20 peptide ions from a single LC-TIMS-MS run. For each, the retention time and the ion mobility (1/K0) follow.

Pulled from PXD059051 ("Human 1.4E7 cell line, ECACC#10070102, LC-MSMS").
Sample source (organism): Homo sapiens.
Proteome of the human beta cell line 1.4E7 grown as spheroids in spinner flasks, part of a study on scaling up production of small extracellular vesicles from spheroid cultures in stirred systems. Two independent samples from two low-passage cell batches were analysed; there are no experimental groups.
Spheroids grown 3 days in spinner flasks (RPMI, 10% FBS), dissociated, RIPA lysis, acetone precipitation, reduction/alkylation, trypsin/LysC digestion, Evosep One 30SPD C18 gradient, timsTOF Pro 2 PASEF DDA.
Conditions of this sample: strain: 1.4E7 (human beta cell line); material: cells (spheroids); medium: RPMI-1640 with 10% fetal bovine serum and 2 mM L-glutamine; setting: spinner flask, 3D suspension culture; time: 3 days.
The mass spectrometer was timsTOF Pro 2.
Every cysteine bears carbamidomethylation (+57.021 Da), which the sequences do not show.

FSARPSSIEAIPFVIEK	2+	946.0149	35.6	1.152
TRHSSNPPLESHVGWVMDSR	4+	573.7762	21.0	0.845
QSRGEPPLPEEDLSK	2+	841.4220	17.3	1.031
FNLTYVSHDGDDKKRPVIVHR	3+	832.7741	16.9	1.017
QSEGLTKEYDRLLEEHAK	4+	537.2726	23.8	0.778
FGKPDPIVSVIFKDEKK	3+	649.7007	30.3	0.973
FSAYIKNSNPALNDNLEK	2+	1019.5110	22.5	1.207
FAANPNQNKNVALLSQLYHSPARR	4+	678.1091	28.1	0.894
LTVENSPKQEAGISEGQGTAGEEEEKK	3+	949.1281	12.1	1.038
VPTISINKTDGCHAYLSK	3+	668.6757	19.8	0.903
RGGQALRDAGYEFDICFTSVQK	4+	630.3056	32.0	0.884
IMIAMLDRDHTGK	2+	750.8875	22.8	1.033
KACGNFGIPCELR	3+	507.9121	23.8	0.793
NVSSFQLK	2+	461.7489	18.6	0.776
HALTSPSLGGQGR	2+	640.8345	11.0	0.915
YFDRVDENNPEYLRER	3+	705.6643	18.7	0.916
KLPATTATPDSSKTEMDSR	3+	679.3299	10.3	0.927
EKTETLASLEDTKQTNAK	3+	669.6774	14.0	0.896
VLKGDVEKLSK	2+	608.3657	9.2	0.904
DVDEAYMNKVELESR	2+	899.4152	24.2	1.092